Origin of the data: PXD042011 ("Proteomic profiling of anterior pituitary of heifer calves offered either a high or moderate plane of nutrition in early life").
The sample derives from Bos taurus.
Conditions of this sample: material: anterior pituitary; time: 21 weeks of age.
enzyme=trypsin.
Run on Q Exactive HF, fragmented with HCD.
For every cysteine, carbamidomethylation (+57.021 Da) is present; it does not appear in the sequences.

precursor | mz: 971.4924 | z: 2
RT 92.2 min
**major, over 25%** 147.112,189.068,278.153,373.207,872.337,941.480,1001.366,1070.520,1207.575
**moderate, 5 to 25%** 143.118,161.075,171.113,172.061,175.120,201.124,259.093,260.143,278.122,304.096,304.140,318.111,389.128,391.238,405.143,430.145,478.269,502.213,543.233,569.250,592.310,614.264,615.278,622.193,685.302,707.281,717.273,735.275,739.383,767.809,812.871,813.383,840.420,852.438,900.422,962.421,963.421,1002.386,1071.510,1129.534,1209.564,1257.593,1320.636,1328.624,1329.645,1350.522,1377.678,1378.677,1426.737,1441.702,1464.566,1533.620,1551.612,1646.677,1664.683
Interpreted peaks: y1 +K (147.112), y3 +PE (373.207), y12 (1426.737), b2 +GL (171.113), a2 (143.118)
Possible identities:
#1 GLACNPNCLITELLPEK 90%
Calculated mass: 1940.9700 Da
Mass error: +0.1 ppm
Matched intensity: 11%
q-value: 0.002
Source protein: Alpha-galactosidase (GLA, E1B725)
Organism: Bos taurus
Measured neutral mass: 1940.970 Da
Residues the ladder does not order: G1-L2, A3-N5, P6-L14, P15-E16